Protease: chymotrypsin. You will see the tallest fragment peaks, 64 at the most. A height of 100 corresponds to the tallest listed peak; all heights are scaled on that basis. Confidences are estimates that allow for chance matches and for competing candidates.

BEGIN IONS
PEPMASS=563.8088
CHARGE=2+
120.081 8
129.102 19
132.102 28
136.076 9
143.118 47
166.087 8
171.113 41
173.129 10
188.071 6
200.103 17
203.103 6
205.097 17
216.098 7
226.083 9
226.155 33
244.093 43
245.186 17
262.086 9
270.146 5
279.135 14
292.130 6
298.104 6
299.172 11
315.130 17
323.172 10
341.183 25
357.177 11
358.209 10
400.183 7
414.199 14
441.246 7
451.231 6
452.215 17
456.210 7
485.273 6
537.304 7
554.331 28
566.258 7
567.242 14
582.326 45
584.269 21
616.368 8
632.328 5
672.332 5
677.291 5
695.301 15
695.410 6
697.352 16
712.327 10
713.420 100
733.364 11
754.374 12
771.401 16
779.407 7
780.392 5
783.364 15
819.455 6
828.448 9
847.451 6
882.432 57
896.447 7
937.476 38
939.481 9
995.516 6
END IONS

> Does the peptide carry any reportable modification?
No, nothing to report.

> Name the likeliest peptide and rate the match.
VAQDPKDQLL - 99%

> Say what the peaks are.
132.10	y1
143.12	a2
171.11	b2
245.19	y2
299.17	b3
315.13	internal AQD
341.18	internal DPK
357.18	internal DQL
414.20	b4
456.21	internal DPKD
485.27	internal KDQL
582.33	internal PKDQL
616.37	y5
695.41	y6-H2O
713.42	y6
754.37	b7
828.45	y7
882.43	b8
939.48	y8-NH3
995.52	b9

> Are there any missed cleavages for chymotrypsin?
1; cleavage was missed after L9.

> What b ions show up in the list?
b2, b3, b4, b7, b8 and b9.

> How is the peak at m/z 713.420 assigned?
mz=713.420; ion=y6; description=the last 6 residues (PKDQLL), charge 1+